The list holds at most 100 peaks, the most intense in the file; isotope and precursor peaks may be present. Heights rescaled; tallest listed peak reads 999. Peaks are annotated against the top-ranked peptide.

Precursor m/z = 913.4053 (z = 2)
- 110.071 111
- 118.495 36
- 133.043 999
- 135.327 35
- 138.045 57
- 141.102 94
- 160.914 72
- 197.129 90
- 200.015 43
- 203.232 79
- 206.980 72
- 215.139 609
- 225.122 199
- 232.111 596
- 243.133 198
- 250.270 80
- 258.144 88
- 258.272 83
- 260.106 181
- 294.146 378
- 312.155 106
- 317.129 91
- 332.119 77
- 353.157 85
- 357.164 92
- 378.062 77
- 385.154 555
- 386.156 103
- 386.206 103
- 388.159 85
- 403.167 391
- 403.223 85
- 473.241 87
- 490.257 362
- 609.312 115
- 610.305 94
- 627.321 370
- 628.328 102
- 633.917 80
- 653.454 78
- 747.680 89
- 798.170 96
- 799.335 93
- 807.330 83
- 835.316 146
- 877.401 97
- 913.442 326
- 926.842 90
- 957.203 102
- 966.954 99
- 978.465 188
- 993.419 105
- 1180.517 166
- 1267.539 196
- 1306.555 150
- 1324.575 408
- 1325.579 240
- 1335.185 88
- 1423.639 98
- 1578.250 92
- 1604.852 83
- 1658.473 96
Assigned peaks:
y3: 403.223
y4: 490.257
y5: 627.321
y7: 877.401
y8: 978.465
y10: 1180.517
y11: 1267.539
y12: 1324.575
y13: 1423.639
b2: 243.133
b3: 403.167
y2-17: 258.144
y3-17: 386.206
y4-17: 473.241
y5-18: 609.312
y5-17: 610.305
y12-18: 1306.555
b2-18: 225.122
b3-18: 385.154
a2: 215.139
internal C[Carbamidomethyl]V-28: 232.111
internal C[Carbamidomethyl]V: 260.106
internal C[Carbamidomethyl]VG: 317.129
internal HSQ: 353.157
internal SYH: 388.159
Imm-H: 110.071
Imm-C(cam): 133.043
b3-18 iso1: 386.156
y5 iso1: 628.328
y12 iso1: 1325.579
Possible peptides:
1. EIC[Carbamidomethyl]VGSSDTSYHSQQK, secure, 99%
Theoretical neutral mass: 1824.7948 Da; Mass error: +0.7 ppm; Matched intensity: 69%; Bonds covered: 10 of 15

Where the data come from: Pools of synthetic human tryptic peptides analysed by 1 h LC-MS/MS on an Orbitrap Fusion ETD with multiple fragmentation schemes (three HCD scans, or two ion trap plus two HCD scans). Sample conditions: run type: standard. Tandem mass spectra were obtained by HCD. No biological sample was used; the peptides were synthesised.